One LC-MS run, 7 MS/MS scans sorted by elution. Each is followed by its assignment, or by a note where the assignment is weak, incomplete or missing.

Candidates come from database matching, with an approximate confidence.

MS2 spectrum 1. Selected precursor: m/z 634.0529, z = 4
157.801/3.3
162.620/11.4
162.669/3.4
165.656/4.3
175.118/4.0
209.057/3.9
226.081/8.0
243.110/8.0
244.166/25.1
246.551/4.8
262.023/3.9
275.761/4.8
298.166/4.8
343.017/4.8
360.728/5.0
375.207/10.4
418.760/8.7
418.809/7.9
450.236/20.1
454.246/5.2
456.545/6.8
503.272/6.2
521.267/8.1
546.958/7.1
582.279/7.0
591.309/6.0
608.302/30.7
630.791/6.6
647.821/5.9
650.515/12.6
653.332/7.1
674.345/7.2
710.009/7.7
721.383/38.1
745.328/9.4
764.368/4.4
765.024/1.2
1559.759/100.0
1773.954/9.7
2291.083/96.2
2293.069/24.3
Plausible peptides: {"NQYGSSHSLPDVQDHHIKDMPK": "high, 90%"}
Ion assignments: b2-NH3 (226.081), b2 (243.110), y2 (244.166), y3 (375.207), y8²⁺ (503.272), y11²⁺ (674.345), y19³⁺ (710.009), y20³⁺ (764.368), y13 (1559.759), y20 (2291.083)

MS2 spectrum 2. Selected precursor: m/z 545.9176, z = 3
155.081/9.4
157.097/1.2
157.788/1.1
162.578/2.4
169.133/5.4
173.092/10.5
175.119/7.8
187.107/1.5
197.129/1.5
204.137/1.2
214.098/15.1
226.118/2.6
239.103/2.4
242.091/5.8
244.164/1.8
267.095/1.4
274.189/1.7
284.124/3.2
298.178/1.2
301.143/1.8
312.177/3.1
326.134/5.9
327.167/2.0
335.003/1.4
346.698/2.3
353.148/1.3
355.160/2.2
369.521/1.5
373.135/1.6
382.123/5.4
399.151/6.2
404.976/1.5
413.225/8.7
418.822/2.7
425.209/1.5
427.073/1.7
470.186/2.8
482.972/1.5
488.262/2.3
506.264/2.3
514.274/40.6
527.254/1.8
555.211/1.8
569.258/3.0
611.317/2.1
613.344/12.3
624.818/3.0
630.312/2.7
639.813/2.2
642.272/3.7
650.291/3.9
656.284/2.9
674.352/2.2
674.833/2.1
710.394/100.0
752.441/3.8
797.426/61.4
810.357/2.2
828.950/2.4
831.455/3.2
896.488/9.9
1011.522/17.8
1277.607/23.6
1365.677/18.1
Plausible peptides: no confident match

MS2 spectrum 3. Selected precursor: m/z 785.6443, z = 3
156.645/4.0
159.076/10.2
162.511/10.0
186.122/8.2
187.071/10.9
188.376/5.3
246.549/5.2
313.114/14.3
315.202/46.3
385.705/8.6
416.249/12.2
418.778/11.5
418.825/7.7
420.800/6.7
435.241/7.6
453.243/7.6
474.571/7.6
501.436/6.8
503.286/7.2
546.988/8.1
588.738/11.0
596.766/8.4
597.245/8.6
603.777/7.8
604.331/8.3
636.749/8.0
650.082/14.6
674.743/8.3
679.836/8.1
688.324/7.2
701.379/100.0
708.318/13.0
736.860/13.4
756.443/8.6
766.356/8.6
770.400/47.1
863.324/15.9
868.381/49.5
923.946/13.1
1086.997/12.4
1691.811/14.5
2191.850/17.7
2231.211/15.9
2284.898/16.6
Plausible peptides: not identified

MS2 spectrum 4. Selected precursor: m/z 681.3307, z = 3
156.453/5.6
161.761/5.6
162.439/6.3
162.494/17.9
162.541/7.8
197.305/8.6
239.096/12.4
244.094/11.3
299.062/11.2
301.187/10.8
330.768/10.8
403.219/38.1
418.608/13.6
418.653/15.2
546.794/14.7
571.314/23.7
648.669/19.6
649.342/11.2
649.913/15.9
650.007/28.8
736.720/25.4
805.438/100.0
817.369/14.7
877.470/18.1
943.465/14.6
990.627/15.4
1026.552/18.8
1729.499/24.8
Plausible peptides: {"RLS(+79.97)APPDSFSVPHAVPER": "very low, 35%", "RLSAPPDS(+79.97)FSVPHAVPER": "very low, 5%", "other": "low, 60%"}
The doubt is over which residue is modified.
Ion assignments for the first candidate: y7²⁺ (403.219), y5 (571.314), precursor-H3PO4³⁺ (648.669), y7 (805.438), b7 (817.369)

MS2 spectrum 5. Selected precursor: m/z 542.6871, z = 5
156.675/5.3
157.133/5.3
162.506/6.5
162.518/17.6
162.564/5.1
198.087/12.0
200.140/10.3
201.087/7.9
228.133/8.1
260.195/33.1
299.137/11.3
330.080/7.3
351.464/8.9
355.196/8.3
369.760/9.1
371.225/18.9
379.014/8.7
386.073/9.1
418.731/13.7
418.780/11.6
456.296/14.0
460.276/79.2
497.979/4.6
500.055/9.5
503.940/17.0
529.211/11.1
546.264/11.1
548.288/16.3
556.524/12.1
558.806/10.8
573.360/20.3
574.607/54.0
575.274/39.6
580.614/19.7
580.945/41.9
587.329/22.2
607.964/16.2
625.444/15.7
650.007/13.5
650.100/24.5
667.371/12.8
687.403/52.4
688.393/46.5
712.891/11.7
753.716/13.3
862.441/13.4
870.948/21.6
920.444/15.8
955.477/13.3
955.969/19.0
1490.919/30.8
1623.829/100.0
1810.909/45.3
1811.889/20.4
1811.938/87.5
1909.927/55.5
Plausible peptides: none found

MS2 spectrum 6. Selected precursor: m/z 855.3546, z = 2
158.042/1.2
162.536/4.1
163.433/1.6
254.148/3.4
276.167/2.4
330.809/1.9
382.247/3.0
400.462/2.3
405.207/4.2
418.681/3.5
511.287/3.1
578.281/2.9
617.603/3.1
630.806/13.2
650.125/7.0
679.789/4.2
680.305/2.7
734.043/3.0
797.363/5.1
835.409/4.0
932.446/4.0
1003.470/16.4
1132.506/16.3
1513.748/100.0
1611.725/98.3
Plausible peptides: {"S(+79.97)LAKEAS(+79.97)TLEDETR": "low, 50%", "S(+79.97)LAKEAST(+79.97)LEDETR": "very low, 35%"}
The doubt is over which residue is modified.
Ion assignments for the first candidate: b3-H3PO4 (254.148), y2 (276.167), b4-H3PO4 (382.247), y3 (405.207), b5-H3PO4 (511.287), y11-H3PO4²⁺ (630.806), y11²⁺ (679.789), b6 (680.305), y8-H3PO4 (932.446), y9-H3PO4 (1003.470), y10-H3PO4 (1132.506)

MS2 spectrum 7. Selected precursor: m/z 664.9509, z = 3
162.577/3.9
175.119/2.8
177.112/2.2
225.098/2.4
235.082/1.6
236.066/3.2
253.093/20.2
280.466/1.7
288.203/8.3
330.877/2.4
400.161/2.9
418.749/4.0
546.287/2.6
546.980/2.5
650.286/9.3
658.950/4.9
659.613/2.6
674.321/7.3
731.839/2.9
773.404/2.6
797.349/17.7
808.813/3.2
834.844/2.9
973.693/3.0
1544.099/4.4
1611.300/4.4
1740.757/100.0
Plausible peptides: {"DHFEAC(+57.02)DIHT(+79.97)VQERR": "low, 60%", "other": "low, 40%"}
Ion assignments: y1 (175.119), a2 (225.098), b2-H2O (235.082), b2 (253.093), b3 (400.161), precursor-H2O³⁺ (658.950), y12²⁺ (797.349), y13 (1740.757)

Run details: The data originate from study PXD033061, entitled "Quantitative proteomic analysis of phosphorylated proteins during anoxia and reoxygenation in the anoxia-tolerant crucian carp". Source species: Carassius carassius. Recorded for this sample: material: brain; extract: phosphopeptides (TiO2 enrichment). Digestion: trypsin. Acquisition was done on Q Exactive.